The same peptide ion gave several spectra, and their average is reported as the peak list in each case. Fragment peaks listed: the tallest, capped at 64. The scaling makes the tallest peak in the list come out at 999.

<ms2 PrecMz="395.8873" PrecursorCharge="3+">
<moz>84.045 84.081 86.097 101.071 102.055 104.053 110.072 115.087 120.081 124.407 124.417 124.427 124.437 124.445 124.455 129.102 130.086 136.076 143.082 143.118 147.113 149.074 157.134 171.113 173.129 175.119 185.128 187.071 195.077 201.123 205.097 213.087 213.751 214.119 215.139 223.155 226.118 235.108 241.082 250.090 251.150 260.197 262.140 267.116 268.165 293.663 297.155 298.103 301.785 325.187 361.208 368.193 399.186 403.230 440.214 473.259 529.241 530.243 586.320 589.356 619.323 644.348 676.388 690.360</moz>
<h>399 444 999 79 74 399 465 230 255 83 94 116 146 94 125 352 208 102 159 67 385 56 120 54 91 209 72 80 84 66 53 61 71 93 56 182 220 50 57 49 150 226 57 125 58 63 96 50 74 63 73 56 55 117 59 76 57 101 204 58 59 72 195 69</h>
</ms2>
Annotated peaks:
y1 +K: 147.11
y2 +D: 262.14
y3 +V: 361.21
y5 +PQ: 586.32
y5^2+: 293.66
b2 +AA: 143.08
b3 +A: 214.12
y1-18: 129.10
y1-17: 130.09
a2: 115.09
internal-PQV: 325.19
internal-PQVD: 440.21
immonium Q-17: 84.05
immonium K-17: 84.08
immonium L/I: 86.10
immonium Q: 101.07
Proposed peptides:
#1 AAALTATPQVDK [near certain]
Mods: none | Molecular formula: C51H88N14O18 | Monoisotopic mass: 1184.6401 Da | Protein match: Isochorismate synthase EntC (entC, P0AEJ2) | Residues: 136-147 | Residues whose order the peaks leave open: L4-T7, P8-Q9

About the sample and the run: This sample is of Escherichia coli origin. Fragmented using HCD.